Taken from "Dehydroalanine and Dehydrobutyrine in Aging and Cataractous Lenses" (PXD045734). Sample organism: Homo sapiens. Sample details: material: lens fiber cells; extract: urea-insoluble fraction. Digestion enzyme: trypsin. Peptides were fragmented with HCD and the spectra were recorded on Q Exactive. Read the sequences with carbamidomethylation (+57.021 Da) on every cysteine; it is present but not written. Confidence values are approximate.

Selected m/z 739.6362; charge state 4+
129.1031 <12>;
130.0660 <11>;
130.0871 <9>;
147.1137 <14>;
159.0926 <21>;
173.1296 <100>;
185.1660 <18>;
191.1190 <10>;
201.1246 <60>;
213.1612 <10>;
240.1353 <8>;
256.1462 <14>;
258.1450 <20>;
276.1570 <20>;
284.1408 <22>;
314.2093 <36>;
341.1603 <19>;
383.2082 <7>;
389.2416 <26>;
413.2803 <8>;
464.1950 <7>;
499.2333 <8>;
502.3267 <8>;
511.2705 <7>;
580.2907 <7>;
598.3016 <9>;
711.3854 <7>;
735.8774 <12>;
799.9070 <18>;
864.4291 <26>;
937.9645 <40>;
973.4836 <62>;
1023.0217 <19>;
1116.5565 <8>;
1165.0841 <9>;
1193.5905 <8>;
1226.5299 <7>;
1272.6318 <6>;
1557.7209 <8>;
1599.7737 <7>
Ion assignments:
129.1031: y1-H2O
130.0871: y1-NH3
147.1137: y1
159.0926: imm W
173.1296: a2
185.1660: internal IV-CO
201.1246: b2
213.1612: internal IV
256.1462: internal PW-CO
258.1450: y2-H2O
276.1570: y2
284.1408: internal PW
314.2093: b3
341.1603: internal GPW
383.2082: internal PWV
389.2416: y3
413.2803: b4
502.3267: y4
735.8774: y12++
799.9070: y13++
864.4291: y14++
937.9645: y15++
973.4836: y16++
1023.0217: y17++
Best candidate: SIIVSAGPWVAFEQSNFRGEMFILEK (confident, 99%)
Mods: none
Chemical formula: C137H207N33O38S
Calculated monoisotopic mass: 2954.5001 Da
Error: +5.3 ppm
Matched intensity: 83%
Cleavages seen: 13 of 25
Source protein: Beta-crystallin B1 (CRYBB1, P53674)
Measured neutral mass: 2954.516 Da
Residues whose order the peaks leave open: S1-I2, S5-W9, S15-F22